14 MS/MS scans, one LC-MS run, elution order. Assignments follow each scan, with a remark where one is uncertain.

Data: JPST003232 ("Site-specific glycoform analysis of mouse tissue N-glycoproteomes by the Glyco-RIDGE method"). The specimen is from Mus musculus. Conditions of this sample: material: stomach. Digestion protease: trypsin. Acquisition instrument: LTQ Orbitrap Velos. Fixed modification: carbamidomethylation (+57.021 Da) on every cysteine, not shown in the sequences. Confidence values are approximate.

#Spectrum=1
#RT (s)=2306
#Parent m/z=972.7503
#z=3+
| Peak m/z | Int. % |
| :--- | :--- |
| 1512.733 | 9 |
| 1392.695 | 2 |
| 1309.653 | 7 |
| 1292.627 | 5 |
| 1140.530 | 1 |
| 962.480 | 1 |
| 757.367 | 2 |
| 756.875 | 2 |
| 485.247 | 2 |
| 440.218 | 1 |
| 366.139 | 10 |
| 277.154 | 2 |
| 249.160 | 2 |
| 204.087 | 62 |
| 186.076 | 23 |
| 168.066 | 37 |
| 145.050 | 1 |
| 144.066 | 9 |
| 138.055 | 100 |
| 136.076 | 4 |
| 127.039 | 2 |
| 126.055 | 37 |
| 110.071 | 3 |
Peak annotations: 138.055 ox HexNAc fragment, 204.087 ox HexNAc, 168.066 ox HexNAc-2H2O, 186.076 ox HexNAc-H2O, 366.139 ox HexHexNAc, 1512.733 Y1, 144.066 ox HexNAc fragment, 1309.653 Y0, 136.076 Imm-Y, 110.071 Imm-H, 277.154 b2, 485.247 y4, 756.875 Y1++, 249.160 a2, 757.367 y7, 440.218 b3, 962.480 b8
Proposed peptide: YLYLASNHSNK plus an N-glycan near 1607 Da; its composition is open (strong)

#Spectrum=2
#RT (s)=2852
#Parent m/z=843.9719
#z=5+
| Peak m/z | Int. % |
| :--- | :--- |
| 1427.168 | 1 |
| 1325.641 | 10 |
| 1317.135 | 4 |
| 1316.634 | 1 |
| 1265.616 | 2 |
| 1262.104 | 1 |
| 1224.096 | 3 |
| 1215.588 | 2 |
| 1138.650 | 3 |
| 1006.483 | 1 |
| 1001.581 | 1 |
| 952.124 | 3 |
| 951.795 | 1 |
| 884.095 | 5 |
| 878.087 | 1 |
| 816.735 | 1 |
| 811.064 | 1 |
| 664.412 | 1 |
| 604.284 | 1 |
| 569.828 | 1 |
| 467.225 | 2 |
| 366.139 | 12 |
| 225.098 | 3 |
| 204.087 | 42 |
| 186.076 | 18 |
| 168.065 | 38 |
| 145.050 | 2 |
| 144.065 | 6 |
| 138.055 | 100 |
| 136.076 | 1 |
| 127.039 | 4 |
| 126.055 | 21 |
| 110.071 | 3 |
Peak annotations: 138.055 ox HexNAc fragment, 204.087 ox HexNAc, 168.065 ox HexNAc-2H2O, 186.076 ox HexNAc-H2O, 366.139 ox HexHexNAc, 1325.641 Y1++, 144.065 ox HexNAc fragment, 884.095 Y1+++, 110.071 Imm-H, 952.124 Y2+++ isotope, 1138.650 y9, 1224.096 Y0++, 225.098 b2, 467.225 b4, 569.828 y9++, 664.412 y5, 1001.581 y8, 604.284 b5, 951.795 Y2+++
Proposed peptide: HSIEHFNNNTDHSHLFTLRK carrying about 1769 Da of N-glycan of unsettled composition (strong)

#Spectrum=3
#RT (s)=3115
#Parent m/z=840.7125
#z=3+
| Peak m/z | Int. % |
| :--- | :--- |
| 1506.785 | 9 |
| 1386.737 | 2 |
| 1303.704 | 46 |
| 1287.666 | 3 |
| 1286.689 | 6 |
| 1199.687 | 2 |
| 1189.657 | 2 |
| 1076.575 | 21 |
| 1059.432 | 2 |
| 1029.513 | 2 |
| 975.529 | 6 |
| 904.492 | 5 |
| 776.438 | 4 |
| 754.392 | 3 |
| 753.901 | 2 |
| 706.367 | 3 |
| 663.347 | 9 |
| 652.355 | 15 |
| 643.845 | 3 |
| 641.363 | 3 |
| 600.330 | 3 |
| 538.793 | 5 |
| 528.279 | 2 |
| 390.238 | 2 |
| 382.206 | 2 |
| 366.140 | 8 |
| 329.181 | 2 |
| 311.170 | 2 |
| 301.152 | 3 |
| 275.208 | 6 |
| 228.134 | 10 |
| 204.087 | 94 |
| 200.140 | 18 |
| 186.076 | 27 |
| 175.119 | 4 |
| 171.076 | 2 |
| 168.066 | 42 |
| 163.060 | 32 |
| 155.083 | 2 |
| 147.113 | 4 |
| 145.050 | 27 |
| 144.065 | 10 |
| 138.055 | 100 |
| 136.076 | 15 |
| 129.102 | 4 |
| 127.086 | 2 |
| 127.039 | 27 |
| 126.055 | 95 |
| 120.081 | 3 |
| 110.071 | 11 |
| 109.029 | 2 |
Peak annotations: 138.055 ox HexNAc fragment, 204.087 ox HexNAc, 1303.704 Y0, 168.066 ox HexNAc-2H2O, 186.076 ox HexNAc-H2O, 1076.575 y9, 200.140 a2, 652.355 Y0++, 144.065 ox HexNAc fragment, 228.134 b2, 1506.785 Y1, 663.347 y5, 366.140 ox HexHexNAc, 275.208 y2, 975.529 y8, 538.793 y9++, 904.492 y7, 776.438 y6, 129.102 y1-H2O, 147.113 y1, 641.363 b6, 301.152 TAQ internal, 753.901 Y1++, 1029.513 b9, 390.238 y3, 382.206 b4-H2O, 311.170 b3-H2O, 1189.657 y10, 329.181 b3, 528.279 b5
Proposed peptide: N[Glycan:HexNAc2Hex5]ITAQICIDKK (strong)

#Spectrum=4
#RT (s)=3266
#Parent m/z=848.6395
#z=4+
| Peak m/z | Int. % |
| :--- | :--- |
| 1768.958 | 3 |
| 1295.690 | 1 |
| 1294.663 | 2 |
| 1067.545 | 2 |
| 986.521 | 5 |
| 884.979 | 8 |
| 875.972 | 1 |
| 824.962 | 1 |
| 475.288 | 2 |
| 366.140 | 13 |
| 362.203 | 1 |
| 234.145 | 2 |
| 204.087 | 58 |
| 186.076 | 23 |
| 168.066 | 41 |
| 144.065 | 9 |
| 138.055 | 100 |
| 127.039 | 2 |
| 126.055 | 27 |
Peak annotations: 138.055 ox HexNAc fragment, 204.087 ox HexNAc, 168.066 ox HexNAc-2H2O, 186.076 ox HexNAc-H2O, 366.140 ox HexHexNAc, 144.065 ox HexNAc fragment, 884.979 Y1++, 986.521 Y2++, 1768.958 Y1, 475.288 y4, 234.145 y2, 1067.545 Y3++, 362.203 y3
Proposed peptide: LHRLN[Glycan:HexNAc5Hex5]ASIADLQSK (strong)

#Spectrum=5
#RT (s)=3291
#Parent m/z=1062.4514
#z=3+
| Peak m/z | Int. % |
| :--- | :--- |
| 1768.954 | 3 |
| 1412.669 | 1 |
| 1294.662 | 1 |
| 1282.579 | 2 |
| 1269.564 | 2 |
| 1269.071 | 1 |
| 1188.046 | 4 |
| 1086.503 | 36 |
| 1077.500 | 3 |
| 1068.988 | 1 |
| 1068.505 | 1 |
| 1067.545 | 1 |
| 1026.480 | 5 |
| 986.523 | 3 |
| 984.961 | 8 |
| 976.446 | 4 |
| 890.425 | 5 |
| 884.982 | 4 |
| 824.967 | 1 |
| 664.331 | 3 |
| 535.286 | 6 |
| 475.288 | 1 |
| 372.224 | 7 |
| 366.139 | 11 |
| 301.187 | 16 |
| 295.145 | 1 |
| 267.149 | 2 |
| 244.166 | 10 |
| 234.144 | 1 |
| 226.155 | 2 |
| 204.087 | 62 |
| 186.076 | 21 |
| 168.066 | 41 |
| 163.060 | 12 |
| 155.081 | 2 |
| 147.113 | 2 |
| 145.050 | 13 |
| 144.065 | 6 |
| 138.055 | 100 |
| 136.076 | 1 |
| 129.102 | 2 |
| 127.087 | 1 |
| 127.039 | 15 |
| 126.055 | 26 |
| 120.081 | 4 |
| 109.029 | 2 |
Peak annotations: 138.055 ox HexNAc fragment, 204.087 ox HexNAc, 168.066 ox HexNAc-2H2O, 1086.503 Y1++, 186.076 ox HexNAc-H2O, 301.187 y3, 366.139 ox HexHexNAc, 244.166 y2, 984.961 Y0++, 372.224 y4, 144.065 ox HexNAc fragment, 535.286 y5, 890.425 y8, 1188.046 Y2++, 120.081 Imm-F, 664.331 y6, 267.149 a2, 226.155 y2-H2O, 147.113 y1, 1269.564 Y3++ isotope, 129.102 y1-H2O, 155.081 GP internal, 127.087 GP-CO internal, 136.076 Imm-Y, 1269.071 Y3++, 295.145 b2
Proposed peptide: FFQNGN[Glycan:HexNAc2Hex5]RTNPEEYAGPK (strong)

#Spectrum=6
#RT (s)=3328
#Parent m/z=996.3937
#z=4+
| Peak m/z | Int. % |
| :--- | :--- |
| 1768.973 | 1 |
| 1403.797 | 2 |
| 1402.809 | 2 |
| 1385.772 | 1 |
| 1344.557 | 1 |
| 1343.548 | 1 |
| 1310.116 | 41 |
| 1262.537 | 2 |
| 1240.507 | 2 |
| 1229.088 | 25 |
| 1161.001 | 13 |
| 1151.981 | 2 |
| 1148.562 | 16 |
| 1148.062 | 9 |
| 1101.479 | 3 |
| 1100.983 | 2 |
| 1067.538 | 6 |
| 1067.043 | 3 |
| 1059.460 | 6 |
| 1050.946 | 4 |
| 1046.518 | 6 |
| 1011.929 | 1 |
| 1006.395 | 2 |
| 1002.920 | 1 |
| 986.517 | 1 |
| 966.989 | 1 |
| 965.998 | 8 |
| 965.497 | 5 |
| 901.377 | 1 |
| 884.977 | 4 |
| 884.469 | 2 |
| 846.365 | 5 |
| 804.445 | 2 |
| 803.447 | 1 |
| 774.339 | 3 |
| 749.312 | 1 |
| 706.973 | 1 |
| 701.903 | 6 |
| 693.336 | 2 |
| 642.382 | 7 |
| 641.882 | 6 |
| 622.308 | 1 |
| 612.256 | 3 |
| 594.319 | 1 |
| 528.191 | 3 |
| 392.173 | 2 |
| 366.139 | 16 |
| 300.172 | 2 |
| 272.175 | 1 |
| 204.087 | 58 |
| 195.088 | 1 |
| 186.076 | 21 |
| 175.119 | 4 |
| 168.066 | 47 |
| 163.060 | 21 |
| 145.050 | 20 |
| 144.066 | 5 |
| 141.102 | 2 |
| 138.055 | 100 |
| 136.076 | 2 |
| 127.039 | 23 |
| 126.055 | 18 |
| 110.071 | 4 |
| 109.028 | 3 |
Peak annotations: 138.055 ox HexNAc fragment, 204.087 ox HexNAc, 168.066 ox HexNAc-2H2O, 186.076 ox HexNAc-H2O, 366.139 ox HexHexNAc, 1161.001 Y1++, 1059.460 Y0++, 846.365 y7, 144.066 ox HexNAc fragment, 110.071 Imm-H, 175.119 y1, 612.256 y5, 774.339 Y1+++, 528.191 ox Hex2HexNAc, 1006.395 y8, 136.076 Imm-Y, 1262.537 Y2++, 300.172 b2, 392.173 y3, 693.336 b6, 1240.507 y10, 594.319 a5, 272.175 a2, 622.308 b5, 749.312 y6, 195.088 GH internal, 901.377 y16-NH3++, 1343.548 Y3++, 1002.920 y17++
Proposed peptide: IWQGHAN[Glycan:HexNAc2Hex9]ASFCPHGYGCR (strong)

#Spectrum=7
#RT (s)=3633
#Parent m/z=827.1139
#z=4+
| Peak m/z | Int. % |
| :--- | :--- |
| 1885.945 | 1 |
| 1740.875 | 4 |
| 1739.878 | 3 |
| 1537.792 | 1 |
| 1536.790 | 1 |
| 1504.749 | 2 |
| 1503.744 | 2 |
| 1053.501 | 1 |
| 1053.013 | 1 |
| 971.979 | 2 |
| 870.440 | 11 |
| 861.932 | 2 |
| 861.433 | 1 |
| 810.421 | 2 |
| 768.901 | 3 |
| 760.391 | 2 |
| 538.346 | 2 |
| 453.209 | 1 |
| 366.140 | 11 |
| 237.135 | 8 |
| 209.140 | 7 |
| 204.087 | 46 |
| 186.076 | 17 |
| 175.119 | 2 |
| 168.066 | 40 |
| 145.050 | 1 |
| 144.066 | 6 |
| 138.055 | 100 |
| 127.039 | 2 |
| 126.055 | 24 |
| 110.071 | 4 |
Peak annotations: 138.055 ox HexNAc fragment, 204.087 ox HexNAc, 168.066 ox HexNAc-2H2O, 186.076 ox HexNAc-H2O, 366.140 ox HexHexNAc, 870.440 Y1++, 237.135 b2, 209.140 a2, 144.066 ox HexNAc fragment, 110.071 Imm-H, 1740.875 Y1 isotope, 768.901 Y0++, 1739.878 Y1, 971.979 Y2++, 538.346 y4, 175.119 y1, 453.209 b4, 1537.792 Y0 isotope, 1053.013 Y3++, 1536.790 Y0, 1885.945 Y1+Fuc
Proposed peptide: HVTDMN[Glycan:HexNAc4Hex5Fuc1]STIHLLR (strong)

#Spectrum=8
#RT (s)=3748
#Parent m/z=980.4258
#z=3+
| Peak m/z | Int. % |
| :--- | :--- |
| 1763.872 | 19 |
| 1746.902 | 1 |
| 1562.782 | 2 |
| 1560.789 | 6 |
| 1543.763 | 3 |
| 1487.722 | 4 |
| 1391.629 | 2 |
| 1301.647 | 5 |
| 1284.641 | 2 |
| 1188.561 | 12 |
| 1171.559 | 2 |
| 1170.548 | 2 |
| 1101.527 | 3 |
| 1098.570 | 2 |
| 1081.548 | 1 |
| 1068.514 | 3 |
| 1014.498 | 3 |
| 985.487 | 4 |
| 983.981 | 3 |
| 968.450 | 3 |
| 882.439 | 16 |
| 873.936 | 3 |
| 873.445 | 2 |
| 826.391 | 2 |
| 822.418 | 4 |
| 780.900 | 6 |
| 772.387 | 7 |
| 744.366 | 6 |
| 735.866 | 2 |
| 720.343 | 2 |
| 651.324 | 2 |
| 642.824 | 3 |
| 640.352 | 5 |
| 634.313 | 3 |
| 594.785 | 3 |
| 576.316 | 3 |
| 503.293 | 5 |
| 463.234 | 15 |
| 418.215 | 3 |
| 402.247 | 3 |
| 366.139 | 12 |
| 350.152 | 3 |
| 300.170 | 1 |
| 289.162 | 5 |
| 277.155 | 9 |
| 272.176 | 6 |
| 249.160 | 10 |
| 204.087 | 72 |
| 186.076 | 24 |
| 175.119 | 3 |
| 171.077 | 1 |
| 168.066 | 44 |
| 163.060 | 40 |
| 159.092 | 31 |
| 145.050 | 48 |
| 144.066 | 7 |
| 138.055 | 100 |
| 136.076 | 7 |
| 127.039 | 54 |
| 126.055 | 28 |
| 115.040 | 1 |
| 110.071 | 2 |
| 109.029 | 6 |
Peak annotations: 138.055 ox HexNAc fragment, 204.087 ox HexNAc, 168.066 ox HexNAc-2H2O, 159.092 Imm-W, 186.076 ox HexNAc-H2O, 1763.872 Y1, 882.439 Y1++, 463.234 b3, 366.139 ox HexHexNAc, 249.160 a2, 277.155 b2, 144.066 ox HexNAc fragment, 136.076 Imm-Y, 1560.789 Y0, 780.900 Y0++, 272.176 WI-CO internal, 503.293 y4, 289.162 y2, 640.352 y5, 985.487 y9, 175.119 y1, 968.450 y9-NH3, 634.313 y11-NH3++, 576.316 b4, 402.247 y3, 350.152 YW internal, 983.981 Y2++, 642.824 y11++, 110.071 Imm-H, 1284.641 y11, 1098.570 y10, 300.170 WI internal, 1081.548 y10-NH3
Proposed peptide: LYWISSGN[Glycan:HexNAc2Hex6]HTINR (strong)

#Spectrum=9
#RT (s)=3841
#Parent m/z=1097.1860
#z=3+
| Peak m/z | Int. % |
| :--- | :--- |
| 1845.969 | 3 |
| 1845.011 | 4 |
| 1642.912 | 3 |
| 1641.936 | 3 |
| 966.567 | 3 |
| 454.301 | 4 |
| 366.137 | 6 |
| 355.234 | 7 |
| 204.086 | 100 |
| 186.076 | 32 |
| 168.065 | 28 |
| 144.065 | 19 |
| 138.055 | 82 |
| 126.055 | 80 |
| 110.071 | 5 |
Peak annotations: 204.086 ox HexNAc, 138.055 ox HexNAc fragment, 186.076 ox HexNAc-H2O, 168.065 ox HexNAc-2H2O, 144.065 ox HexNAc fragment, 355.234 b3, 366.137 ox HexHexNAc, 110.071 Imm-H, 454.301 b4, 1845.011 Y1, 1641.936 Y0, 966.567 b8
Proposed peptide: LLQVVYLHSNNITK plus an N-glycan near 1648 Da; its composition is open (strong)

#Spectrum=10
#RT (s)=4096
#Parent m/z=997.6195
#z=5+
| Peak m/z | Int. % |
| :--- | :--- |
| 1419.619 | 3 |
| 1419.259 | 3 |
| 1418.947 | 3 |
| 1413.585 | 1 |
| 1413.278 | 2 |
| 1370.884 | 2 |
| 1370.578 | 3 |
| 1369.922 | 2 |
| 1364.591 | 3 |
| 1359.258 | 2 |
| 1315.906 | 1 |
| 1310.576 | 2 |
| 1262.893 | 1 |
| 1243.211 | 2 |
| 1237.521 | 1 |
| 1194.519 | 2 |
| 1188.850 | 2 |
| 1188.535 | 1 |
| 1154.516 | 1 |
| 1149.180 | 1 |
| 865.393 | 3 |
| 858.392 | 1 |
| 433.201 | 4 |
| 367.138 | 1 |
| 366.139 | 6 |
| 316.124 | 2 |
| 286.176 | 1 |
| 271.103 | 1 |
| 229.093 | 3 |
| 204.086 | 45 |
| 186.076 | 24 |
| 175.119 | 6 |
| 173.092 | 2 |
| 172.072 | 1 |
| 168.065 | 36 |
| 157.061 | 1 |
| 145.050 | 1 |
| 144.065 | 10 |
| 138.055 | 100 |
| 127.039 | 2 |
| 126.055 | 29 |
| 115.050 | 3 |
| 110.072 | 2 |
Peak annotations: no ion series assigned
Proposed peptide: no confident match

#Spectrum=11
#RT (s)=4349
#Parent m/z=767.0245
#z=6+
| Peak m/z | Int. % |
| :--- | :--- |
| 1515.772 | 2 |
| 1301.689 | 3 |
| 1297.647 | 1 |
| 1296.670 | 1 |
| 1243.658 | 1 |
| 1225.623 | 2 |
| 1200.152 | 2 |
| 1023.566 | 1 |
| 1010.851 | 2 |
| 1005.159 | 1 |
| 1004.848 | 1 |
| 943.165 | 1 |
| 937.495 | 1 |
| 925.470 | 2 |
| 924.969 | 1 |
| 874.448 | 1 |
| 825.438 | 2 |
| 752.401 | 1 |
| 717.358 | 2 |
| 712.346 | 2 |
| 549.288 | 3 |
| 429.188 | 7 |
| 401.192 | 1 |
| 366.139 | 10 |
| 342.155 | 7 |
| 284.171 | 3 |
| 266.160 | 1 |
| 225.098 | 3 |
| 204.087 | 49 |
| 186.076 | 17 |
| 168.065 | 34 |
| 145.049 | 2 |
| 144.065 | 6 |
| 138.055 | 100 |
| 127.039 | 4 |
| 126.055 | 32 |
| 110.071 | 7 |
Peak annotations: 138.055 ox HexNAc fragment, 204.087 ox HexNAc, 168.065 ox HexNAc-2H2O, 186.076 ox HexNAc-H2O, 366.139 ox HexHexNAc, 110.071 Imm-H, 429.188 b4, 342.155 b3, 144.065 ox HexNAc fragment, 225.098 HS internal, 549.288 y4, 284.171 y2, 1010.851 Y1+++, 825.438 y6, 712.346 y5, 1225.623 y10, 1200.152 y22++, 925.470 y17++ isotope, 1515.772 Y1++, 717.358 y12++, 943.165 Y0+++, 1243.658 y23++, 924.969 y17++, 1296.670 y11, 401.192 a4, 752.401 b7, 1023.566 y8, 874.448 y16++, 266.160 y2-H2O
Proposed peptide: FGHSPLINLTGGLSHASDVVLYHQHK, glycosylated (about 1769 Da of glycan, composition uncertain), taking the precursor as the M+1 isotope peak (strong)

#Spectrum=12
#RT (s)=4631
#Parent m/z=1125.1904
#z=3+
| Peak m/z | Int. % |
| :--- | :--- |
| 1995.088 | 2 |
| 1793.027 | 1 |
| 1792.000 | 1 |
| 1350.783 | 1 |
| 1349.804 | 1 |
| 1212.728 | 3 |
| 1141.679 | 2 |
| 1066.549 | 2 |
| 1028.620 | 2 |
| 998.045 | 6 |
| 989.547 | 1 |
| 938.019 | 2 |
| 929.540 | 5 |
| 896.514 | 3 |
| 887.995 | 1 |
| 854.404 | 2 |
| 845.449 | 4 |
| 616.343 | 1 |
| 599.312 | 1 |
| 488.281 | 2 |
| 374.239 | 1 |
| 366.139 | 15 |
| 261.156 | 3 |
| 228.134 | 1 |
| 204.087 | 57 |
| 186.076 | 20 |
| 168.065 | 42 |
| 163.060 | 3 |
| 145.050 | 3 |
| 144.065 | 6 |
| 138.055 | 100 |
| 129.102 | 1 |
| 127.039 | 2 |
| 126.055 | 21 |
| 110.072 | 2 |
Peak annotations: 138.055 ox HexNAc fragment, 204.087 ox HexNAc, 168.065 ox HexNAc-2H2O, 186.076 ox HexNAc-H2O, 366.139 ox HexHexNAc, 144.065 ox HexNAc fragment, 998.045 Y1++, 929.540 y8, 845.449 b8-H2O, 261.156 y2, 1212.728 y11, 896.514 Y0++, 488.281 y4, 1995.088 Y1, 1028.620 y9, 1141.679 y10, 110.072 Imm-H, 616.343 y5, 599.312 y5-NH3, 374.239 y3, 228.134 b2, 1349.804 y12, 1792.000 Y0, 129.102 y1-H2O
Proposed peptide: IN[Glycan:HexNAc3Hex6]NTHALVSLLQNLNK (strong)

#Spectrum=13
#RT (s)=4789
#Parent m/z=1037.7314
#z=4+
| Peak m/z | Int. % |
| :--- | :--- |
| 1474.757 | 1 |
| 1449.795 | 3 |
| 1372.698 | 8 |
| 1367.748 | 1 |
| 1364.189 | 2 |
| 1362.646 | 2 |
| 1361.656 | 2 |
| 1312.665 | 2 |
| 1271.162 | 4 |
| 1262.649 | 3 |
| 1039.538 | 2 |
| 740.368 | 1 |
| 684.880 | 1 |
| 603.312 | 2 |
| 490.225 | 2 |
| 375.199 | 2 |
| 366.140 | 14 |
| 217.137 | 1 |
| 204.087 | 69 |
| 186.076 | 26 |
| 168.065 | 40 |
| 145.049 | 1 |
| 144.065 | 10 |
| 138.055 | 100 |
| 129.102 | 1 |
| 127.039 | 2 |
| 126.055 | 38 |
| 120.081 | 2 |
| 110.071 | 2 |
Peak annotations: 138.055 ox HexNAc fragment, 204.087 ox HexNAc, 168.065 ox HexNAc-2H2O, 186.076 ox HexNAc-H2O, 366.140 ox HexHexNAc, 144.065 ox HexNAc fragment, 1372.698 Y1++, 1271.162 Y0++, 1449.795 y12, 110.071 Imm-H, 375.199 y3, 120.081 Imm-F, 603.312 y5, 490.225 y4, 217.137 a2, 740.368 y6, 129.102 y1-H2O
Proposed peptide: MIENGSLSFLPTLRELHLDNNK, glycosylated (about 1607 Da of glycan, composition uncertain) (strong)

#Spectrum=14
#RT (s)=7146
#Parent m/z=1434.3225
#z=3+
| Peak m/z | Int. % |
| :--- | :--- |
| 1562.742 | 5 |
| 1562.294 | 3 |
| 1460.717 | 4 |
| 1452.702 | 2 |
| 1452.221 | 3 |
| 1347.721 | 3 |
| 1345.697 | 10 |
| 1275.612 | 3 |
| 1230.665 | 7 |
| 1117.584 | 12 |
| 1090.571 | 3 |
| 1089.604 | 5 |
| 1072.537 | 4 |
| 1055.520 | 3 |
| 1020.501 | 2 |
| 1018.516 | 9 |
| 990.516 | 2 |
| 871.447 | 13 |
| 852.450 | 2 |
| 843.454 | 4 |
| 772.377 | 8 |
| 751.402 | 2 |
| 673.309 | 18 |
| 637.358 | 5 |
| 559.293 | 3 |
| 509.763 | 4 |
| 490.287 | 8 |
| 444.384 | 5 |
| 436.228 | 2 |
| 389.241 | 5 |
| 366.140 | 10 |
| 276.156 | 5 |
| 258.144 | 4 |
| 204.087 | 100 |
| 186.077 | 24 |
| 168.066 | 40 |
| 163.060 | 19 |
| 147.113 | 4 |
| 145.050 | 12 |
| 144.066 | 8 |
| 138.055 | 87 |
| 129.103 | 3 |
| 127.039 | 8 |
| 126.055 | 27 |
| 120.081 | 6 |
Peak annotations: no ion series assigned
Proposed peptide: no reliable match